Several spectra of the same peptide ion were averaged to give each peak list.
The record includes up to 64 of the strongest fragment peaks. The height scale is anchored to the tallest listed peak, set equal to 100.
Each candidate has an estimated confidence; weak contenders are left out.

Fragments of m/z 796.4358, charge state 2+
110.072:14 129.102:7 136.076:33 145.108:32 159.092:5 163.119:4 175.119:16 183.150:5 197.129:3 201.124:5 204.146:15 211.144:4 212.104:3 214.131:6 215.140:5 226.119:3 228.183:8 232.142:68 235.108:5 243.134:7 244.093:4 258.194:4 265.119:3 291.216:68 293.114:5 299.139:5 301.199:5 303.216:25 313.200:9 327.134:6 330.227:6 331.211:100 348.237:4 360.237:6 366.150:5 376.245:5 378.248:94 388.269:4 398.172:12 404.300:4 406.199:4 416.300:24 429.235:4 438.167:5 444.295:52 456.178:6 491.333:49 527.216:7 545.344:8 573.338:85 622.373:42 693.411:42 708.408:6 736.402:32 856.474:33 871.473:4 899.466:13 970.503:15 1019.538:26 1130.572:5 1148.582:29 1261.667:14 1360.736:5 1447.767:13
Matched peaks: 291.216 y1+ +K[iTRAQ4plex], 378.248 y2+ +S, 491.333 y3+ +L, 622.373 y4+ +M, 693.411 y5+ +A, 856.474 y6+ +Y, 1019.538 y7+ +Y, 1148.582 y8+ +E, 1261.667 y9+ +I, 1360.736 y10+ +V, 232.142 b1+ +[iTRAQ4plex]-S, 331.211 b2+ +V, 444.295 b3+ +I, 573.338 b4+ +E, 736.402 b5+ +Y, 899.466 b6+ +Y, 970.503 b7+ +A, 360.237 y2-H2O+, 1130.572 y8-H2O+, 313.200 b2-H2O+, 204.146 a1+, 303.216 a2+, 416.300 a3+, 545.344 a4+, 708.408 a5+, 871.473 a6+, 201.124 int LS, 215.140 int IE-CO, 235.108 int YA, 243.134 int IE, 265.119 int EY-CO, 293.114 int EY, 299.139 int YY-CO, 327.134 int YY, 366.150 int YAM, 398.172 int YYA, 406.199 int IEY, 438.167 int EYY-H2O, 456.178 int EYY, 527.216 int EYYA, 136.076 immonium Y, 145.108 intact tag
Leading candidate: [iTRAQ4plex]-SVIEYYAMLSK[iTRAQ4plex] [0.99]
Mods: an iTRAQ 4-plex tag on the N-terminus and an iTRAQ 4-plex tag on K11; Calculated mass: 1590.8571 Da; Explained intensity: 89%; Cleavages seen: 10 of 10

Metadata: Species: Plasmodium falciparum. Dissociation method: HCD.